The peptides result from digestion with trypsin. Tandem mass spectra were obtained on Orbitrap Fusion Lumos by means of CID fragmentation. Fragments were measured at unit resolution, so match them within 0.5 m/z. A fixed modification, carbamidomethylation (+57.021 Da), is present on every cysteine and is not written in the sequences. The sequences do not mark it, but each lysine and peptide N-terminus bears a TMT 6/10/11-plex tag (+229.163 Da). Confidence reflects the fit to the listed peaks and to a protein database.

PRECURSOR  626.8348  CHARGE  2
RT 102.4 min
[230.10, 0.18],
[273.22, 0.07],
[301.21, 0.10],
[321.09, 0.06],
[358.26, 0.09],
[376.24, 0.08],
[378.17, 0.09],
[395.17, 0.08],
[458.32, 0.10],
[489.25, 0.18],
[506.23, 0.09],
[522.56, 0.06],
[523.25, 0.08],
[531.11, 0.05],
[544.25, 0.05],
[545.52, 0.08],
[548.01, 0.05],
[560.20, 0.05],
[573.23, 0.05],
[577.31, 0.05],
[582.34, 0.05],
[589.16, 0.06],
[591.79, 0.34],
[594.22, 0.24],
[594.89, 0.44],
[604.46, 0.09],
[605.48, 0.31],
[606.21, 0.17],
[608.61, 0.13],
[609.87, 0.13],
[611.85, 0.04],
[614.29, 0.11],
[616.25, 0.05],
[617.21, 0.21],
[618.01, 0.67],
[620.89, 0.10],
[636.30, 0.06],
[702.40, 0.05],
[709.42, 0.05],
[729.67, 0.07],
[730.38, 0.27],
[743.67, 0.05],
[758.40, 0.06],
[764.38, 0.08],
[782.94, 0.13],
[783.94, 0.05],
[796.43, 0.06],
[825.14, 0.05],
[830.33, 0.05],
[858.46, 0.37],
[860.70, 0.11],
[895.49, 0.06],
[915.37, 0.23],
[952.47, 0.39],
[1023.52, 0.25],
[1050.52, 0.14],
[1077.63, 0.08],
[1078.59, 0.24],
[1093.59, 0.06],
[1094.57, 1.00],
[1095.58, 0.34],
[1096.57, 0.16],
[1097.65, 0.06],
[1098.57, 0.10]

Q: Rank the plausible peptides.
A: AGMQLQGYR
Confidence: 99%

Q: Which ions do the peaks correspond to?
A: 273.22 a1; 301.21 b1; 321.09 y2-NH3; 358.26 b2; 378.17 y3-NH3; 395.17 y3; 489.25 b3; 506.23 y4-NH3; 523.25 y4; 617.21 b4; 618.01 prec-H2O 2+; 636.30 y5; 702.40 a5; 730.38 b5; 764.38 y6; 858.46 b6; 895.49 y7; 915.37 b7; 952.47 y8; 1050.52 a8; 1078.59 b8

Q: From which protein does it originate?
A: Aspartate aminotransferase, mitochondrial (Got2, P00507), residues 172 to 180 (other genes whose proteins hold it: 1).

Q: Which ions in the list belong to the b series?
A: b1, b2, b3, b4, b5, b6, b7 and b8.

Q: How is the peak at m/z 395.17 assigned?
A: The signal at m/z 395.17 corresponds to y3, namely the last 3 residues (GYR), charge 1+.